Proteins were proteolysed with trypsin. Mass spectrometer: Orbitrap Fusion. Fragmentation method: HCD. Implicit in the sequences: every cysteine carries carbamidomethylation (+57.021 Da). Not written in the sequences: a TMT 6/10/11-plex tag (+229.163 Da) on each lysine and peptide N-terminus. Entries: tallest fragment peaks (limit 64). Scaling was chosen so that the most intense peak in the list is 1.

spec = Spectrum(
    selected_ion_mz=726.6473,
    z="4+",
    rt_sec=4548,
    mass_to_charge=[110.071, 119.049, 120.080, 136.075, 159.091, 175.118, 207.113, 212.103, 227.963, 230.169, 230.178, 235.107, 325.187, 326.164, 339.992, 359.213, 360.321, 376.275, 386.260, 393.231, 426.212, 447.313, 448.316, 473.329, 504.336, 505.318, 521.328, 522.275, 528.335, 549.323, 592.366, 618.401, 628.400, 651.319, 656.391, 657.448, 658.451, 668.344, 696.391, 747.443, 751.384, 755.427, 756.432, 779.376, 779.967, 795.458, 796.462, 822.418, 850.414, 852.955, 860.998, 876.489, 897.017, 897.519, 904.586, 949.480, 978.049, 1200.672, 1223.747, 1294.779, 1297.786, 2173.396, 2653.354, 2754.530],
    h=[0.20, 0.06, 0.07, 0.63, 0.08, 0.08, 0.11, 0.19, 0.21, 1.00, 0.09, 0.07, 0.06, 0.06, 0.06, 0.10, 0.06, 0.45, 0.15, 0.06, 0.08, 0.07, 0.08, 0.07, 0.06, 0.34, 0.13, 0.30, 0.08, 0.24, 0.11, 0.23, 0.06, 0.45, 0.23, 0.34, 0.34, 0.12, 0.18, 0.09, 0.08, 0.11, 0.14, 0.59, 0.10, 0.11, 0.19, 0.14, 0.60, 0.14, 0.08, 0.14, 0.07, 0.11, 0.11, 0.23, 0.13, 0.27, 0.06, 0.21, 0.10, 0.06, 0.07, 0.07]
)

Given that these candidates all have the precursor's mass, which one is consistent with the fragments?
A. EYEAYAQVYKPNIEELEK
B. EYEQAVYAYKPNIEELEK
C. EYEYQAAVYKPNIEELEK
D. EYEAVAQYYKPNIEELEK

The answer is EYEQAVYAYKPNIEELEK, option B. Matched b and y ions stand at 10 for A, 14 for B, 10 for C and 10 for D.

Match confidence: near certain
Ion assignments: Y immonium at 136.075, int YA-CO at 207.113, int PN at 212.103, tag ion at 230.169, int YA at 235.107, int PNI at 325.187, b1 at 359.213, y1 at 376.275, y2 at 505.318, int YK at 521.328, b2 at 522.275, int AYK at 592.366, y3 at 618.401, b3 at 651.319, y4 at 747.443, a4 at 751.384, int YAYK at 755.427, b4 at 779.376, a5 at 822.418, b5 at 850.414, y10^2 at 860.998, y5 at 876.489, b6 at 949.480, y12^2 at 978.049, y8 at 1200.672